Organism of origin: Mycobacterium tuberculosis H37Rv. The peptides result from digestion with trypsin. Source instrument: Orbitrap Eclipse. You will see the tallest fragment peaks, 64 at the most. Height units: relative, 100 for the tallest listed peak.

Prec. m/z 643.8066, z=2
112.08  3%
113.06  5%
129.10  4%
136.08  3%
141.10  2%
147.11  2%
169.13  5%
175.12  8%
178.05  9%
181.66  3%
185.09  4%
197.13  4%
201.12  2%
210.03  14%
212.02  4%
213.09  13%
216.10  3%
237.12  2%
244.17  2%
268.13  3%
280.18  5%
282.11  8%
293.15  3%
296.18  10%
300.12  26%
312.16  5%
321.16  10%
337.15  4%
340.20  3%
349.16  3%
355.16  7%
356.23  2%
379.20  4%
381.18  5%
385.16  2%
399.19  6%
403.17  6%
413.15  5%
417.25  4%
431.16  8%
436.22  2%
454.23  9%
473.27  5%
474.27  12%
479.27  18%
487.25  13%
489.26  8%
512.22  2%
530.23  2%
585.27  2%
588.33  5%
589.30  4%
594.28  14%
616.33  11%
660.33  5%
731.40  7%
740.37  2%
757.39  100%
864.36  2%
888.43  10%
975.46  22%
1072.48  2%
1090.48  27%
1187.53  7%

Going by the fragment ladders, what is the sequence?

Precursor at m/z 643.8066 and 2+, hence neutral mass 1285.599 Da.

Series: y; read from: C-terminus; start: water plus a proton (19.018):
y1 175.12: +156.10 = R
y 474.27: +299.15 = a gap that fits L/I + W (order open)
y 589.30: +115.03 = D
y 660.33: +71.03 = A
y 757.39: +97.06 = P
y 888.43: +131.04 = M
y 975.46: +87.03 = S
y 1090.48: +115.02 = D
y 1187.53: +97.05 = P
Delta (MH+ - last y): 99.08 = V

b series read N-terminus first; origin at a proton (1.007):
b2 197.13: +196.12 = a gap that fits P + V (order open)
b3 312.16: +115.03 = D
b4 399.19: +87.03 = S
b5 530.23: +131.04 = M

Sequence with mass gaps: VPDSMPAD<299.15>R.

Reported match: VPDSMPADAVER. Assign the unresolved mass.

Gap 299.15 -> AVE (299.148)
Peptide mass: 1285.597 Da (calculated).

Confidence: very high, 99%
Assigned peaks: {"a2": 169.13, "y1": 175.12, "int(PD-28)": 185.09, "b2": 197.13, "int(PD)": 213.09, "int(PDS-18)": 282.11, "int(PDS)": 300.12, "b3": 312.16, "int(PADA)": 355.16, "y7^2+": 379.20, "b4-18": 381.18, "b4": 399.19, "int(PDSM)": 431.16, "int(PADAV)": 454.23, "y4": 474.27, "b5-18": 512.22, "b5": 530.23, "y11-18^2+": 585.27, "y5": 589.30, "y11^2+": 594.28, "y6": 660.33, "y7-17": 740.37, "y7": 757.39, "y8": 888.43, "y9": 975.46, "y10-18": 1072.48, "y10": 1090.48, "y11": 1187.53}